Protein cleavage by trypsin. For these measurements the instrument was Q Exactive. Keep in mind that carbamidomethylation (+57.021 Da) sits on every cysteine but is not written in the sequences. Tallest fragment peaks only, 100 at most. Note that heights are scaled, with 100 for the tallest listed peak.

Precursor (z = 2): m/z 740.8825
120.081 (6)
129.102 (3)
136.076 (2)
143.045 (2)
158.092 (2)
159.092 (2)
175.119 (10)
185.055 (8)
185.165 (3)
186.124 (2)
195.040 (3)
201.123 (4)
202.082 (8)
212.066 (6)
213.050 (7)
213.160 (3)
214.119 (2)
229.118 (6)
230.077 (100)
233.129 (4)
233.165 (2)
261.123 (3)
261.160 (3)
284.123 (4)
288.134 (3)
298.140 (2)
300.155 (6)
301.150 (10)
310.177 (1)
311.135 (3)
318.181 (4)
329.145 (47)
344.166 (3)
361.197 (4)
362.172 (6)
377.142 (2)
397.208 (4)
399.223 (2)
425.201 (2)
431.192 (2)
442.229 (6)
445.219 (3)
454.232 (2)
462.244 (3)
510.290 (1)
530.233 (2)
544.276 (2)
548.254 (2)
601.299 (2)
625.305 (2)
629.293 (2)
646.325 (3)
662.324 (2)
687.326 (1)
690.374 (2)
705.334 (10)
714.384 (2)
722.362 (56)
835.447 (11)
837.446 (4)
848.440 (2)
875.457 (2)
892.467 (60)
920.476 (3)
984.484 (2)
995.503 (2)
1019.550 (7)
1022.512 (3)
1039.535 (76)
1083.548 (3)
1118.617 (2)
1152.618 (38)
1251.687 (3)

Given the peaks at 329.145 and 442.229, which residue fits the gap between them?
gap=113.084; residue=leucine or isoleucine (L/I); residue mass=113.084

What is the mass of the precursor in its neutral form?
(m/z − 1.00728) × 2 = 1479.750 Da.

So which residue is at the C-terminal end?
R (arginine).

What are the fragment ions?
* 120.081 = F immonium
* 136.076 = Y immonium
* 158.092 = y1-17
* 159.092 = W immonium
* 175.119 = y1
* 185.165 = internal VL-28
* 186.124 = internal NV-28
* 202.082 = a2
* 212.066 = b2-18
* 213.050 = b2-17
* 213.160 = internal VL
* 214.119 = internal NV
* 230.077 = b2
* 233.129 = internal PY-28
* 233.165 = internal LF-28
* 261.123 = internal PY
* 261.160 = internal LF
* 288.134 = internal TW
* 301.150 = a3
* 311.135 = b3-18
* 318.181 = internal LFG
* 329.145 = b3
* 361.197 = y2
* 362.172 = internal PYT
* 425.201 = b4-17
* 442.229 = b4
* 445.219 = y3-17
* 462.244 = y3
* 548.254 = internal PYTW
* 625.305 = y4
* 629.293 = b6-17
* 646.325 = b6
* 705.334 = y5-17
* 722.362 = y5
* 835.447 = y6
* 892.467 = y7
* 1022.512 = y8-17
* 1039.535 = y8
* 1152.618 = y9
* 1251.687 = y10

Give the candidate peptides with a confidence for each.
DNVLFGLPYTWR
Probability correct: 99%

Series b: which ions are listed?
b2, b3, b4 and b6.

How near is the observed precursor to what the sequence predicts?
theoretical_mz=740.8828; error=-0.4 ppm.

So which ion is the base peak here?
It is b2 at m/z 230.077: the first 2 residues (DN), charge 1+.